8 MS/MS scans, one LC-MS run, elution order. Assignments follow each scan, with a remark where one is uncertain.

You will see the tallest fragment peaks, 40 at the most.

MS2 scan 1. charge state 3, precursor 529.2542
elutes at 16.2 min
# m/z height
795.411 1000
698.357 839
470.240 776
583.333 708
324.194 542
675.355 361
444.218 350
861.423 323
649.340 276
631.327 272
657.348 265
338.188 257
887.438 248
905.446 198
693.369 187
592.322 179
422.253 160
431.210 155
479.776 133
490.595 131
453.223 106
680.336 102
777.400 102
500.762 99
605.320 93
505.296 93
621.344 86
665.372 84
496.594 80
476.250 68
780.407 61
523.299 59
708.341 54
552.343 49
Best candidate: PRPATST(+79.97)PDLASHR
Certainty: 55%
Runners-up: PRPATS(+79.97)TPDLASHR (30%)
Same sequence; the site is what is uncertain.
From protein: Tyrosine-protein phosphatase non-receptor type 14 (PTPN14, Q15678)
Organism: Homo sapiens
Precursor neutral mass: 1584.741 Da
Annotation, taking the likeliest candidate: {"b4": 422.253, "y4-NH3": 453.223, "p-H3PO4+++": 496.594, "b5-H2O": 505.296, "b5": 523.299, "y5": 583.333, "b6-H2O": 592.322, "b7-H3PO4": 693.369, "y6": 698.357, "y7-H2O": 777.400, "y7": 795.411, "b9-H3PO4": 905.446}

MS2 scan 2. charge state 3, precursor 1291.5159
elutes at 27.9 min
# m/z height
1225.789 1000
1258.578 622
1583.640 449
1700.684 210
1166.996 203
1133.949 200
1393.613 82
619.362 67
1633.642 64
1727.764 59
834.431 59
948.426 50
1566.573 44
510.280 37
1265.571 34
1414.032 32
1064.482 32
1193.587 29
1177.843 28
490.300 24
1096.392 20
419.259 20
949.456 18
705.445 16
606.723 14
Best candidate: FKPHPS(+79.97)NMMSKLSS(+79.97)EDEEEDEAEDDQSEASGKK picked at isotope +1
Certainty: 10%
Runners-up: FKPHPS(+79.97)NMMSKLS(+79.97)SEDEEEDEAEDDQSEASGKK picked at isotope +1 (10%); FKPHPS(+79.97)NMMS(+79.97)KLSSEDEEEDEAEDDQSEASGKK picked at isotope +1 (10%); FKPHPSNMMS(+79.97)KLSS(+79.97)EDEEEDEAEDDQSEASGKK picked at isotope +1 (10%)
Same sequence; the site is what is uncertain.
Precursor neutral mass: 3871.526 Da (M+1 peak)
Annotation, taking the likeliest candidate: {"y4": 419.259, "y5": 490.300, "b4": 510.280, "y8": 834.431, "y9": 949.456, "y10": 1064.482, "y13": 1393.613}

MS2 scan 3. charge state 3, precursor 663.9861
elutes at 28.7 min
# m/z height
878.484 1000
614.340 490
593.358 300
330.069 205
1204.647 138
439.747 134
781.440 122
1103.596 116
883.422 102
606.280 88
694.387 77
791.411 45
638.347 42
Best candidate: TDTAVQATGS(+79.97)VPSTPIAHR picked at isotope +1
Certainty: 75%
Runners-up: TDTAVQAT(+79.97)GSVPSTPIAHR picked at isotope +1 (15%)
Same sequence; the site is what is uncertain.
From protein: Nuclear distribution protein nudE homolog 1 (NDE1, Q9NXR1)
Organism: Homo sapiens
Precursor neutral mass: 1988.936 Da (M+1 peak)
Annotation, taking the likeliest candidate: {"y8++": 439.747, "y5": 593.358, "y13-H3PO4++": 638.347, "y6": 694.387, "y7": 781.440, "y8": 878.484, "y11-H3PO4": 1103.596, "y12-H3PO4": 1204.647}

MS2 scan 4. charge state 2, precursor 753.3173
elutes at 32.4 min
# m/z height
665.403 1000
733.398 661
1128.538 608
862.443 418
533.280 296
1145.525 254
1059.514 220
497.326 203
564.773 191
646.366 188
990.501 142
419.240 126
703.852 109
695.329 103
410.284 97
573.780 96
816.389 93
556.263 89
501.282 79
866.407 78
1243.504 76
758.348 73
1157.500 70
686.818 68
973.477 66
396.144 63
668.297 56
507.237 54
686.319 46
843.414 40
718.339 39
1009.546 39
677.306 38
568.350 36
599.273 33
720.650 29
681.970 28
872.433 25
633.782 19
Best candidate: SSSSS(+79.97)QESLNRPF
Certainty: 98%
Precursor mass error: +0.4 ppm
Intensity explained: 44%
From protein: CLIP-associating protein 2 (CLASP2, O75122)
Organism: Homo sapiens
Precursor neutral mass: 1504.620 Da
Annotation: {"y3": 419.240, "y4": 533.280, "y10-H3PO4++": 573.780, "y5": 646.366, "y6": 733.398, "y7": 862.443, "y8-NH3": 973.477, "y8": 990.501, "y9-H3PO4": 1059.514, "b11-H3PO4": 1145.525, "y9": 1157.500, "b11": 1243.504}

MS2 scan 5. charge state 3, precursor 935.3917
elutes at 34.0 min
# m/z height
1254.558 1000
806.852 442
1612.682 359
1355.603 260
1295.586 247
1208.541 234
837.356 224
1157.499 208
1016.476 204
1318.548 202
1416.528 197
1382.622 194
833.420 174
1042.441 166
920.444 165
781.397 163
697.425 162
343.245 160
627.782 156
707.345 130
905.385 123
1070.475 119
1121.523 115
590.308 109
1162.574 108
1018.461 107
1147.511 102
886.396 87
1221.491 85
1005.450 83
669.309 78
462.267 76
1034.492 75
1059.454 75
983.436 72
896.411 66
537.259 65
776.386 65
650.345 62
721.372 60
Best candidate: APPS(+79.97)PSTTSSNNNSSSSSNSGWDQLSK
Certainty: 30%
Runners-up: APPSPSTTS(+79.97)SNNNSSSSSNSGWDQLSK (15%); APPSPSTTSS(+79.97)NNNSSSSSNSGWDQLSK (10%); APPSPST(+79.97)TSSNNNSSSSSNSGWDQLSK (10%)
Same sequence; the site is what is uncertain.
Precursor neutral mass: 2803.153 Da
Annotation, taking the likeliest candidate: {"y5": 590.308, "y6": 776.386, "y7": 833.420, "y8": 920.444, "y9-H2O": 1016.476, "y9": 1034.492, "y10": 1121.523, "y11": 1208.541, "b12": 1221.491, "y12": 1295.586, "y25++": 1318.548, "y13": 1382.622}

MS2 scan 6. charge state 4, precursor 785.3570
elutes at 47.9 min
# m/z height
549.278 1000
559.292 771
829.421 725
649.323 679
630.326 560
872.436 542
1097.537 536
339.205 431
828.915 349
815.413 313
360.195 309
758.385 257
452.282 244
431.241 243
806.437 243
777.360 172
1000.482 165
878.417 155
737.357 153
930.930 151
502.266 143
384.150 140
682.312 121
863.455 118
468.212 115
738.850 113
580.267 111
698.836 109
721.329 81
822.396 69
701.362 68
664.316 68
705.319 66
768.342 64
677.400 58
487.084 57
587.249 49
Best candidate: PLQLPGAEGPAIS(+79.97)DGEEGGGEPGAGGGAAGAAGAGR
Certainty: 90%
Precursor mass error: -2.0 ppm
Intensity explained: 63%
From protein: La-related protein 1 (LARP1, Q6PKG0)
Organism: Homo sapiens
Precursor neutral mass: 3137.399 Da
Annotation: {"b3": 339.205, "y4": 360.195, "y5": 431.241, "b4": 452.282, "y6": 502.266, "y15++": 549.278, "y7": 559.292, "y8": 630.326, "b7": 677.400, "y9": 701.362, "y10": 758.385, "b8": 806.437, "y11": 815.413, "b9": 863.455, "y12": 872.436, "y14": 1000.482, "y15": 1097.537}

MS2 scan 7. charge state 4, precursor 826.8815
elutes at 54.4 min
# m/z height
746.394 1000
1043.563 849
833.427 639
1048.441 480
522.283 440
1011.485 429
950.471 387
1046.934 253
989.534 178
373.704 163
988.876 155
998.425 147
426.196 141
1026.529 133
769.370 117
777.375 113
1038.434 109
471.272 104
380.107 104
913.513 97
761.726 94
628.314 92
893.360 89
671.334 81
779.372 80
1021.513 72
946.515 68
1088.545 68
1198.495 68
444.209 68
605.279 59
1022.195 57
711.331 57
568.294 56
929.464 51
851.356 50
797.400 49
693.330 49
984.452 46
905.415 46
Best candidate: LLGS(+79.97)SEDLSSDSESHLPEEPAPLSPQQAFR picked at isotope +1
Certainty: 15%
Runners-up: LLGSS(+79.97)EDLSSDSESHLPEEPAPLSPQQAFR picked at isotope +1 (15%); LLGSSEDLS(+79.97)SDSESHLPEEPAPLSPQQAFR picked at isotope +1 (10%); LLGSSEDLSSDS(+79.97)ESHLPEEPAPLSPQQAFR picked at isotope +1 (5%)
Same sequence; the site is what is uncertain.
Precursor neutral mass: 3303.497 Da (M+1 peak)
Annotation, taking the likeliest candidate: {"y6++": 373.704, "y9++": 522.283, "y6": 746.394, "b8-H3PO4": 797.400, "y7": 833.427, "y8": 946.515, "y9-NH3": 1026.529, "y9": 1043.563, "b19++": 1046.934}

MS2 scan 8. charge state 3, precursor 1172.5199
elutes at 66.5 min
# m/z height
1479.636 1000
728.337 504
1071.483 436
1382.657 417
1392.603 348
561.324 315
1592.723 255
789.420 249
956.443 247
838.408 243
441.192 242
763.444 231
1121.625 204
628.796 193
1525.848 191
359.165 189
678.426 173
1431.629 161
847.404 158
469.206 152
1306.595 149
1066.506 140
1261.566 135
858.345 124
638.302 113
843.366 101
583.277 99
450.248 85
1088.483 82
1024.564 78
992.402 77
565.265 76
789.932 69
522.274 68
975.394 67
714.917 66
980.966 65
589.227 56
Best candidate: SAAEMYGSVTEHPSPS(+79.97)PLLSSSFDLDYDFQR picked at isotope +2
Certainty: 35%
Runners-up: SAAEMYGSVTEHPS(+79.97)PSPLLSSSFDLDYDFQR picked at isotope +2 (30%); SAAEMYGS(+79.97)VTEHPSPSPLLSSSFDLDYDFQR picked at isotope +2 (10%); S(+79.97)AAEMYGSVTEHPSPSPLLSSSFDLDYDFQR picked at isotope +2 (5%)
Same sequence; the site is what is uncertain.
Precursor neutral mass: 3514.538 Da (M+2 peak)
Annotation, taking the likeliest candidate: {"y3": 450.248, "y4": 565.265, "y5": 728.337, "y6": 843.366, "y7": 956.443, "y8": 1071.483, "y11": 1392.603, "y12": 1479.636, "y13": 1592.723}

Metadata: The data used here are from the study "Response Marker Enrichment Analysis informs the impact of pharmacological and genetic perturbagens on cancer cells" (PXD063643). Organism: Homo sapiens. Conditions of this sample: strain: P31/FUJ; material: acute myeloid leukaemia cell line cells; health: acute myeloid leukaemia; treatment: cytarabine; dose: 2 µM; time: 24 h; extract: phosphopeptide enrichment (TiO2). The enzyme used for digestion was trypsin. What were the spectra measured on? Q Exactive.